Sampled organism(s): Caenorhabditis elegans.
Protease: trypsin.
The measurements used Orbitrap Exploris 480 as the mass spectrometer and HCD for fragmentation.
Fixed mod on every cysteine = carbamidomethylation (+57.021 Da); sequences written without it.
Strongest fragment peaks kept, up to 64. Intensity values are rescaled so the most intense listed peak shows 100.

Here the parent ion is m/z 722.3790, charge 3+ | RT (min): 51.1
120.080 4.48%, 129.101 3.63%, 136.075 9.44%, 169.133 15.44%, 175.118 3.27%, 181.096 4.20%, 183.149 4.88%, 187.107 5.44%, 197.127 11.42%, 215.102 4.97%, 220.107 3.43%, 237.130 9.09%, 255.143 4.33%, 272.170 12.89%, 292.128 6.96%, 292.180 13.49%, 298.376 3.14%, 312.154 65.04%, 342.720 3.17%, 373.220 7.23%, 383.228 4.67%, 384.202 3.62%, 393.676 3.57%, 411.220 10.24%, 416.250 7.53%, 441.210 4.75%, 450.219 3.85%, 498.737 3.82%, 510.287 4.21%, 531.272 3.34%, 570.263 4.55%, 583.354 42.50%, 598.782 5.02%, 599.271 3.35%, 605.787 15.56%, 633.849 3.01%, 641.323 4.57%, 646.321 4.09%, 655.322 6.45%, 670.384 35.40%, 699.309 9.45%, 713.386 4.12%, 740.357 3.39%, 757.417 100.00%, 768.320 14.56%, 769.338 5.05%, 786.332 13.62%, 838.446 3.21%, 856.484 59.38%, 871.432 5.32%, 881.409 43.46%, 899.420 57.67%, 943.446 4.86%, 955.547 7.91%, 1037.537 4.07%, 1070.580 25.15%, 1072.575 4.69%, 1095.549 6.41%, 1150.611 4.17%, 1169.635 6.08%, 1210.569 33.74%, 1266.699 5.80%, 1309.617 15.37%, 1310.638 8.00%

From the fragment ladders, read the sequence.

The precursor has m/z 722.3790 and charge 3+, which gives a neutral mass of 2164.115 Da.

The y ions, taken from the C-terminus, build up from water plus a proton (19.018):
y1 175.118: +156.100 = R
y2 272.170: +97.052 = P
y3 373.220: +101.050 = T
y5 583.354: +210.134 = maybe L/I + P; order not shown
y6 670.384: +87.030 = S
y7 757.417: +87.033 = S
y8 856.484: +99.067 = V
y9 955.547: +99.063 = V
y10 1070.580: +115.033 = D
y11 1169.635: +99.055 = V
y12 1266.699: +97.064 = P
From the final y ion to the full peptide (MH+): 898.42 = a gap that this step does not resolve

b-ion series, N-terminus onward, starting at 1.007 (a proton):
b ion 384.202: +383.195 = a gap that this step does not resolve
b ion 570.263: +186.061 = maybe W, or A + D, or E + G; order not shown
b ion 699.309: +129.046 = E
b ion 786.332: +87.023 = S
b ion 899.420: +113.088 = L/I
b ion 1095.549: +196.129 = maybe P + V; order not shown
b ion 1210.569: +115.020 = D

These steps get as far as [383.195][186.061]ESLPVDVVSS[210.134]TPR, leaving the gaps open. L stands for leucine or isoleucine, which have the same mass.

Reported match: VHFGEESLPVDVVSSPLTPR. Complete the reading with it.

VHF accounts for the 383.195 gap (calc. 383.196).
GE accounts for the 186.061 gap (calc. 186.064).
PL accounts for the 210.134 gap (calc. 210.137).
Whole peptide: calculated 2164.116 Da, measured 2164.115.

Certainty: secure
What each peak is: immonium F (120.080), internal PV-CO (169.133), y1 (175.118), internal VS (187.107), internal PV (197.127), internal VD (215.102), y2-NH3 (255.143), y2 (272.170), y5^2+ (292.180), internal PVD (312.154), y3 (373.220), b3 (384.202), b7^2+ (393.676), internal PVDV (411.220), b8-H2O^2+ (441.210), b8^2+ (450.219), b9^2+ (498.737), internal PVDVV (510.287), b5 (570.263), y5 (583.354), b11^2+ (605.787), y12^2+ (633.849), b12-H2O^2+ (646.321), b12^2+ (655.322), y6 (670.384), b6 (699.309), y7 (757.417), b7-H2O (768.320), b7 (786.332), y8 (856.484), a8 (871.432), b8-H2O (881.409), b8 (899.420), y9 (955.547), y10 (1070.580), b10 (1095.549), y11 (1169.635), b11 (1210.569), y12 (1266.699)